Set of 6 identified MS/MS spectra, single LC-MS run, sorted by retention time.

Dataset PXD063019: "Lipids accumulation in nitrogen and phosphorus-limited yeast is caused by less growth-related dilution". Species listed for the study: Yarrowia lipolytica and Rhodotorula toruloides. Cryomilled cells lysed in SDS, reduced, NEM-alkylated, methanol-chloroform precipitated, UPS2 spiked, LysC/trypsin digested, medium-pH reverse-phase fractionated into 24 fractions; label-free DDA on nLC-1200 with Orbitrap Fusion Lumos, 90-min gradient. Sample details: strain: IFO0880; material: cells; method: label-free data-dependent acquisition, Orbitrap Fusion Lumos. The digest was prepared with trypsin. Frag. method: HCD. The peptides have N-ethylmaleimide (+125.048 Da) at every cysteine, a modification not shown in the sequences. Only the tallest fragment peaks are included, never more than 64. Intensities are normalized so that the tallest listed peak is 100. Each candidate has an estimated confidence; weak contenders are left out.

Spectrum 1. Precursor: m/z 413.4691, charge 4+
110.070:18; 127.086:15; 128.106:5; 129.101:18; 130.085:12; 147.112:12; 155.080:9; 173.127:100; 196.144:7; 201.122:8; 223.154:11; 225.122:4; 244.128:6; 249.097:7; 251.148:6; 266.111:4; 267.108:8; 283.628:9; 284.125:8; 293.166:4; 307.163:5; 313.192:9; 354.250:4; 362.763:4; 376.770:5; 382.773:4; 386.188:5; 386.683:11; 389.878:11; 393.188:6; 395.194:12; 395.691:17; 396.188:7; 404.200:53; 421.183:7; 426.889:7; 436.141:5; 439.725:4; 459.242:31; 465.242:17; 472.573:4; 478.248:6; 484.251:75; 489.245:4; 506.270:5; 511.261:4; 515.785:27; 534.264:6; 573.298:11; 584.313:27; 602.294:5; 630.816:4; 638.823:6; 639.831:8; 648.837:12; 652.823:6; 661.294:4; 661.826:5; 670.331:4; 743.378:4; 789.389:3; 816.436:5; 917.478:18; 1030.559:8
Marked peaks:
m/z 147.112: y1 +K
m/z 573.298: y7
m/z 816.436: y9 +SR
m/z 917.478: y10 +T
m/z 459.242: y10^2
m/z 1030.559: y11 +I
m/z 515.785: y11^2
m/z 584.313: y12^2 +H
m/z 389.878: y12^3
m/z 648.837: y13^2 +E
m/z 465.242: y14^3 +P
m/z 484.251: y15^3 +G
m/z 201.122: b2 +SL
m/z 129.101: y1-H2O
m/z 130.085: y1-NH3
m/z 639.831: y13-H2O^2
m/z 173.127: a2
m/z 127.086: int(GP-CO)
m/z 155.080: int(GP)
m/z 223.154: int(HI-CO)
m/z 249.097: int(EH-H2O)
m/z 251.148: int(HI)
m/z 266.111: int(GPE-H2O)
m/z 267.108: int(EH)
m/z 284.125: int(GPE)
m/z 421.183: int(GPEH)
m/z 110.070: immonium H
Match: SLGPEHITSRPGGGGTK, very strong, 99%

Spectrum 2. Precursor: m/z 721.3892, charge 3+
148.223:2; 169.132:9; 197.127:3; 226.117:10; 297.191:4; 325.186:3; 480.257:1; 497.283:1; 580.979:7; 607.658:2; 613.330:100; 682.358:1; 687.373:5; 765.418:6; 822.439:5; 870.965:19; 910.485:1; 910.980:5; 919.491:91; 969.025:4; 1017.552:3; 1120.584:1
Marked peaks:
m/z 497.283: y4
m/z 682.358: y6 +GQ
m/z 1120.584: y11
m/z 687.373: y13^2 +PR
m/z 765.418: y15^2 +GV
m/z 822.439: y16^2 +N
m/z 870.965: y17^2 +P
m/z 919.491: y18^2 +P
m/z 969.025: y19^2 +V
m/z 1017.552: y20^2 +P
m/z 226.117: b3 +GAP
m/z 325.186: b4 +V
m/z 480.257: y4-NH3
m/z 910.980: y18-NH3^2
m/z 297.191: a4
m/z 169.132: int(PV-CO)
m/z 197.127: int(PV)
Match: GAPVPPNGVPRPAAQAGQPPQR, strong, 90%

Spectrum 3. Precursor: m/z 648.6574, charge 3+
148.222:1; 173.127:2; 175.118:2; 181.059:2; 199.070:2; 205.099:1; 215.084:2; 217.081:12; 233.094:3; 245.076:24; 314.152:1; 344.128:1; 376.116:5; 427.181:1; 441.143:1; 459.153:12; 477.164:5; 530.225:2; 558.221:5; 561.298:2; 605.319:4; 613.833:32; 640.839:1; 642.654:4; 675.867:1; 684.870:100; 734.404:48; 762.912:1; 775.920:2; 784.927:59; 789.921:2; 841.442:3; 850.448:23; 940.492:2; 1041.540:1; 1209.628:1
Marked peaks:
m/z 175.118: y1 +R
m/z 613.833: y12^2
m/z 684.870: y14^2 +AA
m/z 734.404: y15^2 +V
m/z 784.927: y16^2 +T
m/z 850.448: y17^2 +M
m/z 245.076: b2 +DE
m/z 376.116: b3 +M
m/z 477.164: b4 +T
m/z 940.492: y9-NH3
m/z 1041.540: y10-NH3
m/z 1209.628: y12-NH3
m/z 605.319: y12-NH3^2
m/z 640.839: y13-NH3^2
m/z 675.867: y14-H2O^2
m/z 775.920: y16-H2O^2
m/z 841.442: y17-H2O^2
m/z 459.153: b4-H2O
m/z 558.221: b5-H2O
m/z 217.081: a2
m/z 642.654: precursor-H2O^3
m/z 205.099: int(MT-CO)
m/z 215.084: int(MT-H2O)
m/z 233.094: int(MT)
Match: DEMTVAAPATSASGPLNRR, strong, 90%

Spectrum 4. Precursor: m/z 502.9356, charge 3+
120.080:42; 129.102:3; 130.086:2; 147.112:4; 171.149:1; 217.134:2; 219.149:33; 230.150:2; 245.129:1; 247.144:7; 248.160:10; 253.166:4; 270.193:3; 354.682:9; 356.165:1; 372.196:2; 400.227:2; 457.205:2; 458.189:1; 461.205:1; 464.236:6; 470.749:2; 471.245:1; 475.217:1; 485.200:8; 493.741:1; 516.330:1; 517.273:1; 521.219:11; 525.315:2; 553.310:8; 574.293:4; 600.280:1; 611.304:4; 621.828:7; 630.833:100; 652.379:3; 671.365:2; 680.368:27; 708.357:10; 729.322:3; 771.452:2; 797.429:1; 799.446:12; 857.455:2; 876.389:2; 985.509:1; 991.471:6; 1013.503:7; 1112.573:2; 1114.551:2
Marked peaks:
m/z 147.112: y1 +K
m/z 248.160: y2 +T
m/z 464.236: y4 +SE
m/z 611.304: y5 +F
m/z 708.357: y6 +P
m/z 354.682: y6^2
m/z 991.471: y9 +PGE
m/z 574.293: y10^2 +R
m/z 630.833: y11^2 +L
m/z 680.368: y12^2 +V
m/z 247.144: b2 +FV
m/z 516.330: b4 +LR
m/z 799.446: b7 +PGE
m/z 400.227: b7^2
m/z 129.102: y1-H2O
m/z 130.086: y1-NH3
m/z 230.150: y2-H2O
m/z 621.828: y11-H2O^2
m/z 671.365: y12-H2O^2
m/z 219.149: a2
m/z 771.452: a7
m/z 217.134: int(PF-CO)
m/z 245.129: int(PF)
m/z 270.193: int(LR)
m/z 461.205: int(EPFS)
m/z 120.080: immonium F
Match: FVLRPGEPFSETK, very strong, 99%

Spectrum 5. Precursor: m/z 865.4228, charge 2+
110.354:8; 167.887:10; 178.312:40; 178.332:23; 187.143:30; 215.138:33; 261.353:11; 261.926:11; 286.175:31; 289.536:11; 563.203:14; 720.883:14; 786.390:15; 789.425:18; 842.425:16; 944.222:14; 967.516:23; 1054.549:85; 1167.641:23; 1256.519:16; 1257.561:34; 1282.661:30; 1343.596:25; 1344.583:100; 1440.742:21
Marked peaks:
m/z 967.516: y8
m/z 1054.549: y9 +S
m/z 1167.641: y10 +I
m/z 1282.661: y11 +D
m/z 1440.742: y13 +GT
m/z 720.883: y13^2
m/z 786.390: y14^2 +M
m/z 563.203: b6
Match: ASMGTDISEVDHLNIK, strong, 90%

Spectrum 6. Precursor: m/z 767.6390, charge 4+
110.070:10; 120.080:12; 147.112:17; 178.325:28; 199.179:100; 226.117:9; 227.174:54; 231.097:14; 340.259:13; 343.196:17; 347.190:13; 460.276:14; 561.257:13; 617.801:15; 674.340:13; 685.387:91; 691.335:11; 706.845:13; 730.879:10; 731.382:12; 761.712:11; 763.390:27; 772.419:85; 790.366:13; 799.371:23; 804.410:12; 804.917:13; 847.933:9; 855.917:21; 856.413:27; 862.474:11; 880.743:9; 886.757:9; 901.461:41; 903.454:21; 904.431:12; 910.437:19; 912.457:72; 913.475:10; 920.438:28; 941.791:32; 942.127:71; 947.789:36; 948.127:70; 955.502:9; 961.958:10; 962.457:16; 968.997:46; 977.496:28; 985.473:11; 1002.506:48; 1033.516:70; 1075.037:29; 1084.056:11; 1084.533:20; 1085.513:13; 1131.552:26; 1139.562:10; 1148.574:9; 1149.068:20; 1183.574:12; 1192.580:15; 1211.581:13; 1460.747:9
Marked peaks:
m/z 147.112: y1 +K
m/z 347.190: y3 +AE
m/z 460.276: y4 +L
m/z 685.387: y6 +PQ
m/z 343.196: y6^2
m/z 772.419: y7 +S
m/z 901.461: y8 +E
m/z 1002.506: y9 +T
m/z 1131.552: y10 +E
m/z 1075.037: y19^2
m/z 947.789: y27^3
m/z 985.473: y28^3 +I
m/z 227.174: b2 +LI
m/z 340.259: b3 +L
m/z 862.474: b9
m/z 1139.562: b12 +GGY
m/z 674.340: b14^2 +AH
m/z 1460.747: b15 +L
m/z 730.879: b15^2
m/z 804.410: b16^2 +F
m/z 847.933: b17^2 +S
m/z 912.457: b18^2 +E
m/z 968.997: b19^2 +L
m/z 1033.516: b20^2 +E
m/z 1084.056: b21^2 +T
m/z 1148.574: b22^2 +E
m/z 903.454: b18-H2O^2
m/z 199.179: a2
m/z 763.390: precursor-NH3^4
m/z 226.117: int(PQ)
m/z 231.097: int(ET)
m/z 110.070: immonium H
m/z 120.080: immonium F
m/z 731.382: b15^2 M+1
m/z 804.917: b16^2 M+1
m/z 948.127: y27^3 M+1
m/z 1149.068: b22^2 M+1
Match: LILAGAAHDGGYAHLFSELETESPQLAEK, very strong, 99%